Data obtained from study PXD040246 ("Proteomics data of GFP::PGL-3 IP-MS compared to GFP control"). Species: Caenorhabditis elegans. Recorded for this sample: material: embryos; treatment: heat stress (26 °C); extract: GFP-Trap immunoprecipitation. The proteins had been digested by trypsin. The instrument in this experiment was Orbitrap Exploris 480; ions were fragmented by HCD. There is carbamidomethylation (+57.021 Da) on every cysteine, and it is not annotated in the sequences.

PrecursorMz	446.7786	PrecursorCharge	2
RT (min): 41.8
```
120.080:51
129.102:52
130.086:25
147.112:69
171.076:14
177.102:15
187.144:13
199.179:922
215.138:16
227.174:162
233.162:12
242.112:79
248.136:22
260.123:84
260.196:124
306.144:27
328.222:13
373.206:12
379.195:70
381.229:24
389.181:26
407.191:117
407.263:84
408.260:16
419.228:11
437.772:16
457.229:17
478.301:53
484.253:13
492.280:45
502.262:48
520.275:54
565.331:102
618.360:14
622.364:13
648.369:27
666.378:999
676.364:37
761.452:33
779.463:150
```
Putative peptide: LITSAFLK
Match confidence: 0.99
Modifications: none
Molecular formula: C43H73N9O11
Calculated mass: 891.5430 Da
Precursor error: -0.3 ppm
Intensity explained: 89%
Bond coverage: 7 of 7
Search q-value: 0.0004
Protein match: Ubiquitin thioesterase otubain-like (otub-1, Q9XVR6)
Protein's organism: Caenorhabditis elegans
Residues whose order the peaks leave open: none
Annotated peaks:
```
120.080:51 (imm. F)
129.102:52 (y1-18)
130.086:25 (y1-17)
147.112:69 (y1)
171.076:14 (unknown)
177.102:15 (unknown)
187.144:13 (int IT-28)
199.179:922 (a2)
215.138:16 (int IT)
227.174:162 (b2)
233.162:12 (unknown)
242.112:79 (int TSA-18)
248.136:22 (unknown)
260.123:84 (int TSA)
260.196:124 (y2)
306.144:27 (int SAF)
328.222:13 (b3)
373.206:12 (int ITSA)
379.195:70 (unknown)
381.229:24 (y7-18^2)
389.181:26 (unknown)
407.191:117 (int TSAF)
407.263:84 (y3)
408.260:16 (unknown)
419.228:11 (int SAFL)
437.772:16 (prec-18^2)
457.229:17 (unknown)
478.301:53 (y4)
484.253:13 (unknown)
492.280:45 (unknown)
502.262:48 (unknown)
520.275:54 (unknown)
565.331:102 (y5)
618.360:14 (unknown)
622.364:13 (unknown)
648.369:27 (y6-18)
666.378:999 (y6)
676.364:37 (unknown)
761.452:33 (y7-18)
779.463:150 (y7)
```